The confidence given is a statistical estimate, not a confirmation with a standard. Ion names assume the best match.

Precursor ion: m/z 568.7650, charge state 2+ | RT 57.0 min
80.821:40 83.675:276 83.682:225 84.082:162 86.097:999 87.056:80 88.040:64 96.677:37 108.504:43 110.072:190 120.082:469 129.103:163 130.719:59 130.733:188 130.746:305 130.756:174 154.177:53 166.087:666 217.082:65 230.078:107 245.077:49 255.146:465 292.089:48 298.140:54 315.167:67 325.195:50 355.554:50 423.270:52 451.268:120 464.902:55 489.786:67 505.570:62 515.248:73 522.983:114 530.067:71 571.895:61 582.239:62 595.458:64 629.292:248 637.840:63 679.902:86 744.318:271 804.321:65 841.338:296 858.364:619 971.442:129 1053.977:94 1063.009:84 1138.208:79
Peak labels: y1 (166.09) | b3 (315.17) | b5 (515.25) | b6 (629.29) | b7 (744.32) | b8 (858.36) | b9 (971.44) | b3-NH3 (298.14) | b8-NH3 (841.34) | internal DE-CO (217.08) | internal ND (230.08) | internal DE (245.08) | imm K-NH3 (84.08) | imm L/I (86.10) | imm N (87.06) | imm D (88.04) | imm F (120.08)
Assignment: KADEANDNLF 99%
Modifications: none; Formula: C48H73N13O19; Precursor mass error: +0.8 ppm; Intensity explained: 55%; Source protein: Interferon-induced protein with tetratricopeptide repeats 2 (IFIT2, P09913); Protein positions: 325-334; Neutral mass: 1135.515 Da; Order not shown by the fragments: K1-D3, E4-A5

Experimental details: The sample was sourced from Homo sapiens. Sample details: material: lung tumor tissue; clinical group: non-small cell lung carcinoma; extract: MHC class I immunoprecipitation (W6/32), eluted peptides. The peptides under study were measured in the absence of a protease digestion step. Instrument = orbitrap.